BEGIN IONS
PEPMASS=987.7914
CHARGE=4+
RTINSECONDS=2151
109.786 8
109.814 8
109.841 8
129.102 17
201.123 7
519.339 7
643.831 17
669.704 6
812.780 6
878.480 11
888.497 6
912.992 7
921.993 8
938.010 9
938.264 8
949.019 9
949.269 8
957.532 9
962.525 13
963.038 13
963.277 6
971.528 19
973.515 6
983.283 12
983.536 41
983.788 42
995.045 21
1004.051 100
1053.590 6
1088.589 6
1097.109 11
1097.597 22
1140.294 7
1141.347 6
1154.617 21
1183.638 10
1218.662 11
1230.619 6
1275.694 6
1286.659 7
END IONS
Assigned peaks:
201.123,b2
519.339,y8++
643.831,b12++
669.704,y18+++
812.780,y22+++
878.480,b16++
912.992,b17-H2O++
921.993,b17++
962.525,b18-H2O++
971.528,b18++
983.283,precursor-H2O++++
983.536,precursor-NH3++++
983.788,precursor-NH3++++ isotope
995.045,y18-H2O++
1004.051,y18++
1053.590,y19++
1088.589,y20-NH3++
1097.109,y20++
1097.597,y30+++
1140.294,y31+++
1154.617,y21++
1218.662,y22++
1286.659,b12
Shortlist:
1. VTSLEKNQTVADIIKDSVPSGMSIQPGDRVQLLRPR: fairly confident
Theoretical neutral mass: 3947.1262 Da | Precursor error: +2.6 ppm | Share of listed intensity explained: 74% | Backbone bonds with an ion: 10 of 35 | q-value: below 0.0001 | Protein: Uncharacterized protein (Amuc_1230, B2URH0) | Measured neutral mass: 3947.136 Da | Residues the ladder does not order: V1-T2, S3-E5, N7-D12, P19-D28, R29-R36

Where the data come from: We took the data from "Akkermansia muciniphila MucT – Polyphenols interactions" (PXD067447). Biological source: Akkermansia muciniphila ATCC BAA-835. Sample details: strain: MucT (ATCC BAA-835); material: cells; medium: basal medium; treatment: vehicle control; time: 21 h. The sample was digested using trypsin. Note that the data were acquired on Orbitrap Exploris 480 with HCD fragmentation.